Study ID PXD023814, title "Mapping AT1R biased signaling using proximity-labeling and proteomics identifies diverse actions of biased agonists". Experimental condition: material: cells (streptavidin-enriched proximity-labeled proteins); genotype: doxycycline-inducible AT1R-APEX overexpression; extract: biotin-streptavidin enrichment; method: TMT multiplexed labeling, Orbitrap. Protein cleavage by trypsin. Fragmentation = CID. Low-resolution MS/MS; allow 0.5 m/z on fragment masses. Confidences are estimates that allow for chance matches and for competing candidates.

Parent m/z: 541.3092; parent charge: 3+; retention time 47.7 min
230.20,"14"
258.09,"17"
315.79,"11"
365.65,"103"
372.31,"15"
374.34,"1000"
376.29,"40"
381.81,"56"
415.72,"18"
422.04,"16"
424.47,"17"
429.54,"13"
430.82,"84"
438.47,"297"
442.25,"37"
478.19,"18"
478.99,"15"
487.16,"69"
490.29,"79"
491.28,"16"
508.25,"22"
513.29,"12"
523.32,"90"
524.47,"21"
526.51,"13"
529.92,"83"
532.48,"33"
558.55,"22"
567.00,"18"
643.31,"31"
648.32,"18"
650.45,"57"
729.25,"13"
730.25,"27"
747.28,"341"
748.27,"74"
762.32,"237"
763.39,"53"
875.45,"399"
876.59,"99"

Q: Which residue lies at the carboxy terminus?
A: The residue is lysine (K).

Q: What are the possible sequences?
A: [+229.1629]-FISANLPC[+57.0215]NK[+229.1629] (0.99)

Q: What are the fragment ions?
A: 374.34 y4^2+; 376.29 y1; 381.81 b5^2+; 430.82 y5^2+; 438.47 b6^2+; 523.32 y7^2+; 650.45 y3; 730.25 y4-NH3; 747.28 y4; 748.27 y4 isotope; 762.32 b5; 763.39 b5 isotope; 875.45 b6; 876.59 b6 isotope

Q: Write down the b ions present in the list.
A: b5 and b6.

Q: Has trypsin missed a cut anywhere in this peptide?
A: Zero missed sites.